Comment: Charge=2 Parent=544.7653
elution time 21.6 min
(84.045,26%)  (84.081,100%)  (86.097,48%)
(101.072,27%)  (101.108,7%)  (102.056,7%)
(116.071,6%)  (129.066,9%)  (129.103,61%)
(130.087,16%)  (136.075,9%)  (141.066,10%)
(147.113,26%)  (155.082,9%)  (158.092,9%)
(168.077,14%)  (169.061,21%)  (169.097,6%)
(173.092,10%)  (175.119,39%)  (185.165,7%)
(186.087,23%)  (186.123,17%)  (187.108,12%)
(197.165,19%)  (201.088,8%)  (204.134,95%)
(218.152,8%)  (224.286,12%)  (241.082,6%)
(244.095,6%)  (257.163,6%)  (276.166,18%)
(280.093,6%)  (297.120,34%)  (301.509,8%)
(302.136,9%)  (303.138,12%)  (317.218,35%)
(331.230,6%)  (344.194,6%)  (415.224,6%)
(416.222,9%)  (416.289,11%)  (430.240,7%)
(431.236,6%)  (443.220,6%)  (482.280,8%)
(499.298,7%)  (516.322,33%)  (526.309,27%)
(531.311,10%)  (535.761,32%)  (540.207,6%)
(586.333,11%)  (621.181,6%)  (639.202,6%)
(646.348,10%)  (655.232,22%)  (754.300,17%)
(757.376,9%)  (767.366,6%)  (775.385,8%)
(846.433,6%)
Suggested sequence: QGQEN[Deamidated]DVIGK - 0.98
PTMs: deamidation on N5 | Monoisotopic mass: 1087.5146 Da | Bond coverage: 8 of 9 | Organism: Streptomyces peucetius | Order taken from the database: Q1-G2
Fragment annotation: 84.05 immonium E-H2O, 84.08 immonium K-NH3, 86.10 immonium L/I, 101.07 a1, 101.11 immonium K, 102.06 immonium E, 129.10 y1-H2O, 130.09 y1-NH3, 147.11 y1, 158.09 a2, 168.08 b2-H2O, 169.06 b2-NH3, 186.09 b2, 186.12 y2-H2O, 187.11 y2-NH3, 204.13 y2, 297.12 b3-NH3, 317.22 y3, 416.29 y4, 443.22 y8-H2O(2+), 531.31 y5, 535.76 precursor-H2O(2+), 540.21 b5-H2O, 646.35 y6, 655.23 b6-H2O, 754.30 b7-H2O, 757.38 y7-H2O, 775.39 y7

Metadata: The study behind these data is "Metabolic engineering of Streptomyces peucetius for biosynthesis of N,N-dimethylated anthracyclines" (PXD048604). Organism of origin: Streptomyces peucetius subsp. caesius. The proteins were cleaved with trypsin. Fragmentation was carried out by HCD, with Q Exactive HF as the instrument.